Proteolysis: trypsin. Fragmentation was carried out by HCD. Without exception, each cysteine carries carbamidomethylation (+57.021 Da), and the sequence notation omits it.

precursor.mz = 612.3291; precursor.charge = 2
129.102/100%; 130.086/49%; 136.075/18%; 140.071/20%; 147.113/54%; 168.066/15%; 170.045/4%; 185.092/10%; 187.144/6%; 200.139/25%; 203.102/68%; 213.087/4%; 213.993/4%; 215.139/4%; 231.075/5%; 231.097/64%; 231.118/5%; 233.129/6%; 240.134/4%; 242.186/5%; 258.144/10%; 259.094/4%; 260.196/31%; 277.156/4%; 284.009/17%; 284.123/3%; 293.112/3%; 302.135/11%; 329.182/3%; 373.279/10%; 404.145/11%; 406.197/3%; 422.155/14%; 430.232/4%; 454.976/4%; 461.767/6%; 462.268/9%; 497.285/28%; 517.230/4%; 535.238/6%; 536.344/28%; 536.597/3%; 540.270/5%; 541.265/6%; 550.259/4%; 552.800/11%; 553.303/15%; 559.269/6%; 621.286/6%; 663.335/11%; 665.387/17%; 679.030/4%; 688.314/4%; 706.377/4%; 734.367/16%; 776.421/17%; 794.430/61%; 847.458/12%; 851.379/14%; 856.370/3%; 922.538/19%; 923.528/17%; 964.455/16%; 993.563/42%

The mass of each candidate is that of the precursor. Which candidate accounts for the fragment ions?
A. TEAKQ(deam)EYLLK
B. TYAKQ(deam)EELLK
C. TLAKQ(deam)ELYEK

Answer: A
b and y ions matched in the spectrum: 16 for A, 5 for B and 2 for C.

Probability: 0.99
Interpreted peaks: 129.102: y1-18; 130.086: y1-17; 136.075: immonium Y; 147.113: y1; 200.139: AK internal; 203.102: a2; 213.087: b2-18; 231.097: b2; 242.186: y2-18; 258.144: KQ(deam) internal; 259.094: Q(deam)E internal; 260.196: y2; 277.156: YL internal; 284.123: b3-18; 293.112: EY internal; 302.135: b3; 329.182: EAK internal; 373.279: y3; 404.145: Q(deam)EY-18 internal; 406.197: EYL internal; 422.155: Q(deam)EY internal; 430.232: b4; 461.767: y7^2+; 497.285: y8^2+; 535.238: Q(deam)EYL internal; 536.344: y4; 541.265: b5-18; 552.800: y9-18^2+; 553.303: y9-18^2+ isotope; 559.269: b5; 665.387: y5; 688.314: b6; 776.421: y6-18; 794.430: y6; 851.379: b7; 964.455: b8; 993.563: y8